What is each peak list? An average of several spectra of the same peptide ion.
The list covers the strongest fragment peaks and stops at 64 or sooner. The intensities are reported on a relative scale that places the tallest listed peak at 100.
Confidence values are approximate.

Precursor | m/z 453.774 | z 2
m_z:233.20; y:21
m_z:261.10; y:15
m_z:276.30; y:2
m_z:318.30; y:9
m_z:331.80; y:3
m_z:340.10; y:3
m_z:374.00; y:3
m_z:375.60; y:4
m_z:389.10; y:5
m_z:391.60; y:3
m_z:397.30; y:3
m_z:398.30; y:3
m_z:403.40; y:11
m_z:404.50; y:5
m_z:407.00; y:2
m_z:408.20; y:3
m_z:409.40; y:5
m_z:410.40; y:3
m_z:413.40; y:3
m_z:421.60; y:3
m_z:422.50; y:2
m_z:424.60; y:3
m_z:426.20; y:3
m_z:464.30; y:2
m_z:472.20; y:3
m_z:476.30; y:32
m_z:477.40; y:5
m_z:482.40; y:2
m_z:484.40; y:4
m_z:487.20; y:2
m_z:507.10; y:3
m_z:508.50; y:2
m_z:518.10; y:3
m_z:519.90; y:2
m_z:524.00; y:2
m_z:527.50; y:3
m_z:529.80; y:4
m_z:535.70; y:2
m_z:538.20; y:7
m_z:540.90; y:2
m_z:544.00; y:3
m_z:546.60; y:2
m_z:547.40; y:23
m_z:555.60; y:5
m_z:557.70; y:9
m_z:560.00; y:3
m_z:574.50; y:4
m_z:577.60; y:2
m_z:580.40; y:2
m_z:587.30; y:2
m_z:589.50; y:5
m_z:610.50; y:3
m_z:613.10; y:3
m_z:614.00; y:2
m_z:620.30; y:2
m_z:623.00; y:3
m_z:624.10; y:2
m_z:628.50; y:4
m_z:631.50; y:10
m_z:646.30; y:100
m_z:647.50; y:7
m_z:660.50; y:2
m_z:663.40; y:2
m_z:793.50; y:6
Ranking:
1. LFGLSLTR (confident, 99%)
Modified residues: none
Elemental formula: C42H71N11O11
Bond coverage: 5 of 7
Source protein: Rho-GTPase-activating protein 5 (rga5, O74335)
Location: 36-43
Organism: Schizosaccharomyces pombe
Order not shown by the fragments: S5-L6, T7-R8
Identified fragments: y_2 276.30, y_4 476.30, y_5 589.50, y_6 646.30, y_7 793.50, b_2 261.10, b_3 318.30, b_6 631.50, y_6-H2O 628.50, a_2 233.20, a_4 403.40, y_4 iso1 477.40

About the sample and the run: Sample: Schizosaccharomyces pombe. Fragmentation was carried out by CID. Fragments were measured at unit resolution, so match them within 0.5 m/z.